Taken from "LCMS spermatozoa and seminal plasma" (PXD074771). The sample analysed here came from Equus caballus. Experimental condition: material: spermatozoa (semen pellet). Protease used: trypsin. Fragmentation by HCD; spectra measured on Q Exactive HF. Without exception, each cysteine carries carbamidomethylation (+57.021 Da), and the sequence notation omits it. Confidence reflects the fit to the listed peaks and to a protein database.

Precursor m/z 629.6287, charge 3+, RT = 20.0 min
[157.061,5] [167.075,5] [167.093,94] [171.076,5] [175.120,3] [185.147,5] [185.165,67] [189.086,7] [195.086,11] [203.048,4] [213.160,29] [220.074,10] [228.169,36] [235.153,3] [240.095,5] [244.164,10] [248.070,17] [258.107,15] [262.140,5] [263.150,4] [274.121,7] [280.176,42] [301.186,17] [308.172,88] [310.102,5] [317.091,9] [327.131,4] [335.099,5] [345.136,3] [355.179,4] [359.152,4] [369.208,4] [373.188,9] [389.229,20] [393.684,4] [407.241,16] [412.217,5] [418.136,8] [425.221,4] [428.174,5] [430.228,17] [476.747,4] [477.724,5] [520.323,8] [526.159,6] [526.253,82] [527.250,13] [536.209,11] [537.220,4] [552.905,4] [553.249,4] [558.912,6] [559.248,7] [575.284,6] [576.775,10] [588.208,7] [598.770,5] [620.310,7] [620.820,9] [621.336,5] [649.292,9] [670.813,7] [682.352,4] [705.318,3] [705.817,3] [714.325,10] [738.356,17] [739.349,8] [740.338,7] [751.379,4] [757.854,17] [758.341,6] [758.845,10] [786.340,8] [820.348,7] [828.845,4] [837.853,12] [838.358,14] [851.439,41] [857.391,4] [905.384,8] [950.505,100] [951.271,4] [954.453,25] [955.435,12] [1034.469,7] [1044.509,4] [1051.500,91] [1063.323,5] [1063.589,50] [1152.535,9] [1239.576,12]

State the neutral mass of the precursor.
Evaluating 3 × (m/z − 1.00728) gives 1885.864 Da.

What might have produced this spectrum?
1. VLCSSTSTPPAHLNCDK (prob. 0.99)

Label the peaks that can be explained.
262.140 is y2 | 536.209 is y4 | 649.292 is y5 | 393.684 is y6^2 | 857.391 is y7 | 954.453 is y8 | 477.724 is y8^2 | 1051.500 is y9 | 526.253 is y9^2 | 1152.535 is y10 | 576.775 is y10^2 | 1239.576 is y11 | 670.813 is y12^2 | 714.325 is y13^2 | 757.854 is y14^2 | 837.853 is y15^2 | 558.912 is y15^3 | 213.160 is b2 | 373.188 is b3 | 1034.469 is y9-17 | 705.318 is y13-18^2 | 705.817 is y13-17^2 | 828.845 is y15-18^2 | 355.179 is b3-18 | 185.165 is a2 | 317.091 is internal CSS-18 | 335.099 is internal CSS | 559.248 is y15^3+i | 838.358 is y15^2+i